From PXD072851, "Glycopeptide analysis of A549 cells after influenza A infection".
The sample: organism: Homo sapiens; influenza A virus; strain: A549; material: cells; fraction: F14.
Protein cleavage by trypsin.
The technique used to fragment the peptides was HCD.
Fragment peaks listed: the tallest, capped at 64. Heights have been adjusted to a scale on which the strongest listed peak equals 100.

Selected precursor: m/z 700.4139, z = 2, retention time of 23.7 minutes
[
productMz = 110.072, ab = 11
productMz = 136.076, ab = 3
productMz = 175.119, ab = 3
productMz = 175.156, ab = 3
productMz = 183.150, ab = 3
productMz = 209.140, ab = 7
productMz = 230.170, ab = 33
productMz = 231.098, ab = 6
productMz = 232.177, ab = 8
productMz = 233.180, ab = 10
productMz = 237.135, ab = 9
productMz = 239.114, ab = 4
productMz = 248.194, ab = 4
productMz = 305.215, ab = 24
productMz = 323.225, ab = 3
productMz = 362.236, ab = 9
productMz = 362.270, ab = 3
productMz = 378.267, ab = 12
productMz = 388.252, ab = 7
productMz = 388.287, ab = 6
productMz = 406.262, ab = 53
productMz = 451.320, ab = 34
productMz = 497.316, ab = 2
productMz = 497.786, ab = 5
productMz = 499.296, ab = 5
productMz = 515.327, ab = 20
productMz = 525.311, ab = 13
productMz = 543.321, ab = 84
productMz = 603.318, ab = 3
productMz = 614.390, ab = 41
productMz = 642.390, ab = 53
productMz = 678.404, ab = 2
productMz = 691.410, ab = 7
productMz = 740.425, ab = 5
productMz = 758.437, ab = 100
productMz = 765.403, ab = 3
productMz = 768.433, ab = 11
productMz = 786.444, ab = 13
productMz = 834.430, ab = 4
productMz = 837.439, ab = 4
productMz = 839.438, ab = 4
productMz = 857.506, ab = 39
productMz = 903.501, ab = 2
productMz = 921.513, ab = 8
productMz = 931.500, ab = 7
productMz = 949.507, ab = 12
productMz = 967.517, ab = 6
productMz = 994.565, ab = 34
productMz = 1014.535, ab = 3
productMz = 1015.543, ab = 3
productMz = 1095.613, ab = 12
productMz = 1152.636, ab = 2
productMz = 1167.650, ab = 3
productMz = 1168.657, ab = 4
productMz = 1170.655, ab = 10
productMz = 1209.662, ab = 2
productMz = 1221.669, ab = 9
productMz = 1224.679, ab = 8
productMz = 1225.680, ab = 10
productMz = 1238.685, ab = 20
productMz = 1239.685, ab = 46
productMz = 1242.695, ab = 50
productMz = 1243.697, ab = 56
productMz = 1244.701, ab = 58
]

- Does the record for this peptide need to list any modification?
  Yes, the peptide bears a TMTpro tag on the N-terminus and a TMTpro tag on K7.

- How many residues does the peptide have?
  7 residues in total.

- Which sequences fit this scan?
  [TMTpro]-THVGSYK[TMTpro] (98%)

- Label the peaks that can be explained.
  y4 = 758.44, b2 = 543.32, b3 = 642.39, b1 = 406.26, y5 = 857.51, y6 = 994.57, y1 = 451.32, tag ion = 305.22, a2 = 515.33, b5 = 786.44, b2-H2O = 525.31, b6 = 949.51, a1 = 378.27, imm(H) = 110.07, b5-H2O = 768.43, int. HV = 237.14, a6 = 921.51, b6-H2O = 931.50, int. HV-CO = 209.14, parent-H2O(2+) = 691.41, y4-H2O = 740.43, y6(2+) = 497.79, imm(Y) = 136.08

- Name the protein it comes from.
  G-rich sequence factor 1 (GRSF1, Q12849, Homo sapiens), residues 331 to 337.